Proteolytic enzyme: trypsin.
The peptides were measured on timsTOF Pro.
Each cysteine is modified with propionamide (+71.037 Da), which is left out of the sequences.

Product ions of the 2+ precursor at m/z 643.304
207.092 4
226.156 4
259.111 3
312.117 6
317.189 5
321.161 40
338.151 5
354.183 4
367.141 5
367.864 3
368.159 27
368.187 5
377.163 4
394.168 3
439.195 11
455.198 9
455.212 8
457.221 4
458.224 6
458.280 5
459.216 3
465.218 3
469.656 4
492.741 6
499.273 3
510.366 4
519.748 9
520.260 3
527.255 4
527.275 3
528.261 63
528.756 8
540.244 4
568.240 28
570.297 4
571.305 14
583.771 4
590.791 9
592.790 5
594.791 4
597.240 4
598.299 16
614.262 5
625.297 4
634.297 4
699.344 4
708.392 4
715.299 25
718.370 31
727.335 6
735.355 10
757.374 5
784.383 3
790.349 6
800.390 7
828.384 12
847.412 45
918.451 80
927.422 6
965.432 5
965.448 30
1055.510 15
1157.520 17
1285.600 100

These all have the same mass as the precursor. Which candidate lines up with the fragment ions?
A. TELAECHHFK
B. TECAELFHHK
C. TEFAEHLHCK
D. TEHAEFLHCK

Final answer: D, TEHAEFLHCK.

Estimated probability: 99%
Peak identities:
ion	m/z
parent	1285.600
y7	918.451
y8++	528.261
y6	847.412
y2	321.161
y5	718.370
b8	965.448
b5	568.240
b3	368.159
b6	715.299
y8	1055.510
y4	571.305
b7	828.384
b4	439.195
y8-NH3++	519.748
y3	458.224
y9++	592.790
parent-H2O++	634.297
y9-H2O++	583.771
a5	540.244